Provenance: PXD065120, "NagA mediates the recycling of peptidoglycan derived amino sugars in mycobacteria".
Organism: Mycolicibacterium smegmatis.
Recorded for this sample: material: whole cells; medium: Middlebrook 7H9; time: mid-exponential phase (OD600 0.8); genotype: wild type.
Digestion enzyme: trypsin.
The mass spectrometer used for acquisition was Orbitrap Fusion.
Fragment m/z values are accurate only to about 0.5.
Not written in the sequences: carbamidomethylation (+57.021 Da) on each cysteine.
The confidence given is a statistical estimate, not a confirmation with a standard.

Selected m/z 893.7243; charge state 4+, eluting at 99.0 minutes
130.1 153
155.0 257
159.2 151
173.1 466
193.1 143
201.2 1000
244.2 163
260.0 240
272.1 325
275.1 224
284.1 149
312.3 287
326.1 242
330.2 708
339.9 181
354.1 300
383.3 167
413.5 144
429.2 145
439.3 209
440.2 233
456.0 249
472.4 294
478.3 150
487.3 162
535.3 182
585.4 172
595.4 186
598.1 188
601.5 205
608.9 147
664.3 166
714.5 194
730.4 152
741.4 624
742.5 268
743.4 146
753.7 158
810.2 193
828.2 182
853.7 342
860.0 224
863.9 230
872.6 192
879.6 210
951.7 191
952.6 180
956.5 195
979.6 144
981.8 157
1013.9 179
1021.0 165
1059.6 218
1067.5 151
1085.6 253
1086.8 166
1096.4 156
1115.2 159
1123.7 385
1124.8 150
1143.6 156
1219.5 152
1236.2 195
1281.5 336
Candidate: AEELGLTWLAEIGAHGVVAGPDSTLQSQPANAIKK (probable, 90%)
Mods: none; Calculated monoisotopic mass: 3570.8682 Da; Mass error: -0.0 ppm; From protein: Probable acetyl-CoA acetyltransferase (MSMEG_4920, A0R1Y7); Organism: Mycolicibacterium smegmatis; Residues whose order the peaks leave open: A1-E2, L4-T7, W8-L9, A10-I12, G13-A14, H15-V18, G20-Q26, S27-Q28, P29-I33
Ions assigned:
275.1 → y2
741.4 → y7
956.5 → y9
828.2 → y16++
863.9 → y17++
1059.6 → y21++
1123.7 → y23++
853.7 → y26+++
201.2 → b2
330.2 → b3
714.5 → b7
130.1 → y1-NH3
595.4 → b6-H2O
173.1 → a2
585.4 → a6
159.2 → Imm-W
742.5 → y7 13C